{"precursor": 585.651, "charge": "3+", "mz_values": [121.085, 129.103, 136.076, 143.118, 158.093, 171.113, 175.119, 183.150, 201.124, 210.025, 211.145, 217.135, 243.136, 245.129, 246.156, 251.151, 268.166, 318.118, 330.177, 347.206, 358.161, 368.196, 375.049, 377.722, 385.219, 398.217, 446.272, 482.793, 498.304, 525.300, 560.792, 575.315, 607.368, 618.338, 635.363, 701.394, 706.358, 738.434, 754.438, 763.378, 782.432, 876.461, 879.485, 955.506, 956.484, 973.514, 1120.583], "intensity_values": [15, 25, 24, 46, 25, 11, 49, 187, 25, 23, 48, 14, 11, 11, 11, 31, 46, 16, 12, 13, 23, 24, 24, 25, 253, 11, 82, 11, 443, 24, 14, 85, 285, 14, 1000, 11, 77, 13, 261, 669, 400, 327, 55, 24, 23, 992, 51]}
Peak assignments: 175.119 -> y1; 246.156 -> y2; 347.206 -> y3; 446.272 -> y4; 575.315 -> y5; 706.358 -> y6; 763.378 -> y7; 876.461 -> y8; 973.514 -> y9; 1120.583 -> y10; 560.792 -> y10^2; 385.219 -> b3; 498.304 -> b4; 635.363 -> b5; 782.432 -> b6; 879.485 -> b7; 525.300 -> b9^2; 158.093 -> y1-NH3; 330.177 -> y3-NH3; 955.506 -> y9-H2O; 956.484 -> y9-NH3; 368.196 -> b3-NH3; 618.338 -> b5-NH3; 607.368 -> a5; 754.438 -> a6; 143.118 -> int(LG-CO); 171.113 -> int(LG); 183.150 -> int(PL-CO); 201.124 -> int(VT); 211.145 -> int(PL); 217.135 -> int(FP-CO); 245.129 -> int(FP); 251.151 -> int(LH); 268.166 -> int(PLG); 398.217 -> int(LHF)
Interpretation: RIDLHFPLGMEVTAR [99%]
Modified residues: none
Elemental formula: C78H127N23O21S
Backbone bonds with an ion: 12 of 14
Source protein: DUF6699 domain-containing protein (BJF96_g31, A0A2J8EHD7)
Location: 85-99
Taxon: Verticillium dahliae
Measured neutral mass: 1753.931 Da
Order not shown by the fragments: R1-D3

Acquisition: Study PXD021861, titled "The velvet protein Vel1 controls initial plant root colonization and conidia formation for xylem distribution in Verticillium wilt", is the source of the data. The sample originates from Verticillium dahliae JR2. Conditions of this sample: strain: JR2; material: mycelium; medium: potato dextrose medium; time: 72 h growth; extract: GFP-Trap affinity pull-down. Proteins were digested with trypsin. Acquisition was done on Q Exactive HF. The peak lists were processed by MaxQuant, which moves fragments of known charge to their 1+ m/z.